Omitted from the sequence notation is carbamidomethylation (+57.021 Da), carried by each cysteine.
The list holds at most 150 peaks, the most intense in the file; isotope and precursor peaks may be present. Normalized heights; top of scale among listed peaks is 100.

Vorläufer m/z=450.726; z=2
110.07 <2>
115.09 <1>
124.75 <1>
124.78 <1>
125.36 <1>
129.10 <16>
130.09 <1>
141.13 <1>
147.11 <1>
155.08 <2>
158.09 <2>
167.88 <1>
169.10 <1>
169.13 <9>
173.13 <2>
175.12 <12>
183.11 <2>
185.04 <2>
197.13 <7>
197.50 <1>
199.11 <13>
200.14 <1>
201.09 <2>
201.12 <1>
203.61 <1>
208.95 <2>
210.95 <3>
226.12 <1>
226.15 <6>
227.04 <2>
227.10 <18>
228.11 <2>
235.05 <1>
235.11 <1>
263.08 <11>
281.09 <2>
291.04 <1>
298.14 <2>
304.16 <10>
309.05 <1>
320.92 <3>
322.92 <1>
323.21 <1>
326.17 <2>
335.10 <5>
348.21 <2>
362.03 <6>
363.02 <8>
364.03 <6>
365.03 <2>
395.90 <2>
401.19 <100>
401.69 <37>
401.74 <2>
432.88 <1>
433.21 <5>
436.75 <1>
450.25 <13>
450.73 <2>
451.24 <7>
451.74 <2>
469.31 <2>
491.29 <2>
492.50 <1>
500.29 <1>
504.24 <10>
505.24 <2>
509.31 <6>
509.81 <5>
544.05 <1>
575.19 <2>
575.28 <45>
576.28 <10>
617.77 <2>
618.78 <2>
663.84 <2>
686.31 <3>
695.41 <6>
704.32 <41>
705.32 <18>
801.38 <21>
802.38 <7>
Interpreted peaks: y1-NH3 = 158.09, a2 = 169.13, y1 = 175.12, b2 = 197.13, PE-CO internal = 199.11, EA internal = 201.09, PE internal = 227.10, PE internal+i = 228.11, PEA internal = 298.14, y2 = 304.16, b3 = 326.17, y7(2+) = 401.19, y7(2+)+i = 401.69, y3 = 433.21, prec(2+) = 450.73, y4 = 504.24, y4+i = 505.24, y5 = 575.28, y5+i = 576.28, y6-H2O = 686.31, y6 = 704.32, y6+i = 705.32, y7 = 801.38, y7+i = 802.38
Top hit: VPEAAEER
Match probability: 99%
Alternative assignments: n/a
Modifications: none
Elemental formula: C37H61N11O15
Matched intensity: 70%
Cleavages seen: 7 of 7
Protein match: Eukaryotic translation initiation factor 3 subunit B (EIF3B, P55884)
Measured neutral mass: 899.437 Da
Stretches of unproven order: none

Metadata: The analysed material came from Homo sapiens. How were the ions fragmented? By HCD.